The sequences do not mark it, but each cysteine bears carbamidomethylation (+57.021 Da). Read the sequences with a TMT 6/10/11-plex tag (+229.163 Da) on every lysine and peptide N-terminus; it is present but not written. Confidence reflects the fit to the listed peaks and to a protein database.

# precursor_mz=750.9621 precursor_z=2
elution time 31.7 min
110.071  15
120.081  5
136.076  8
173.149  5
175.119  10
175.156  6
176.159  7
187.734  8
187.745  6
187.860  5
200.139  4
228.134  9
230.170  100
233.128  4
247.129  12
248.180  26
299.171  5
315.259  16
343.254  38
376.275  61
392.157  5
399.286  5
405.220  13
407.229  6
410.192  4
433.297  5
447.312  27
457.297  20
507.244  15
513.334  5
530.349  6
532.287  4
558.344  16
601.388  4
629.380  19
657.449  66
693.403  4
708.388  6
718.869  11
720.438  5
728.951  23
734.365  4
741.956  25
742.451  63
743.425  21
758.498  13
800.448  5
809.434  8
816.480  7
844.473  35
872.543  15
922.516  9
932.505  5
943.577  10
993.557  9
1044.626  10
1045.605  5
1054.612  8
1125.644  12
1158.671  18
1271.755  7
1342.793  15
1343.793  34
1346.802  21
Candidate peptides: {"LNTANTPLAK": "99%"}
Mods: only the fixed ones | Calculated monoisotopic mass: 1499.9077 Da | Precursor error: +1.3 ppm | Bonds covered: 8 of 9 | Taxon: Oceanidesulfovibrio marinus
Interpreted peaks:
ion	m/z
y1	376.275
y2	447.312
y4	657.449
y5	758.498
y6	872.543
y7	943.577
y8	1044.626
y9	1158.671
b1	343.254
b2	457.297
b3	558.344
b4	629.380
b5	743.425
b6	844.473
b8	1054.612
b9	1125.644
a1	315.259
a3	530.349
a4	601.388
a6	816.480
prec-H2O++	741.956
prec-NH3++	742.451
tag ion	230.170

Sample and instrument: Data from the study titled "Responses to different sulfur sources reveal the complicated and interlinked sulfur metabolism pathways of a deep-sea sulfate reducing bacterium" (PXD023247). The origin of the sample is Oceanidesulfovibrio marinus. Recorded for this sample: run type: fraction series; strain: CS1; material: cells. Peptides were produced with trypsin as the protease. Spectra were recorded on Q Exactive Plus using HCD fragmentation.